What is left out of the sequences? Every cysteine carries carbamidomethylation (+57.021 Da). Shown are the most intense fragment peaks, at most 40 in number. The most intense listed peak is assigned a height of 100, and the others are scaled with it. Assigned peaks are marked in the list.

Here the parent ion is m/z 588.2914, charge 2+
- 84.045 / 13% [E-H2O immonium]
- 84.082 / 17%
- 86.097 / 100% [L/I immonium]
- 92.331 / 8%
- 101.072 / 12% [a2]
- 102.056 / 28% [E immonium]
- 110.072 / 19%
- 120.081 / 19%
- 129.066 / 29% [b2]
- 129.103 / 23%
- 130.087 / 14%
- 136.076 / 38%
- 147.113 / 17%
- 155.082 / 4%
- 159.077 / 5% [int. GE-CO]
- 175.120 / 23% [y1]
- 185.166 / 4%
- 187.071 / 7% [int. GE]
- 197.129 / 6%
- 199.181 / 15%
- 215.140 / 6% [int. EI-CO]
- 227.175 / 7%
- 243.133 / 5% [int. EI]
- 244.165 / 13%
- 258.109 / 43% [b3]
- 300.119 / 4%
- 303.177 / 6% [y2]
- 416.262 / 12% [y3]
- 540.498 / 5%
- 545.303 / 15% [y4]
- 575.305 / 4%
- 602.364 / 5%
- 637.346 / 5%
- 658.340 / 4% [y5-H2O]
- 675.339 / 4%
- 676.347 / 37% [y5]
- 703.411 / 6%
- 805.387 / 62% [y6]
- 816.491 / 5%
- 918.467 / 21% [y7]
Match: AGEIEMELQR [high]
Modifications: none
Chemical formula: C48H82N14O18S
Calculated mass: 1174.5652 Da
Cleavages seen: 8 of 9
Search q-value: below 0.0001
Protein: Alanine aminotransferase 2 (Gpt2, Q8BGT5)
Taxon: Mus musculus
Measured neutral mass: 1174.568 Da

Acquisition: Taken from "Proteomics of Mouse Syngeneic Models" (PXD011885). The biological source of the sample is Mus musculus. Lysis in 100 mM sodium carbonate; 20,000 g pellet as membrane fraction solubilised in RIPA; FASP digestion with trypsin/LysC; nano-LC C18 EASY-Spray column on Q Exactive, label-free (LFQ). Proteolysis: trypsin. These are HCD spectra acquired on Q Exactive.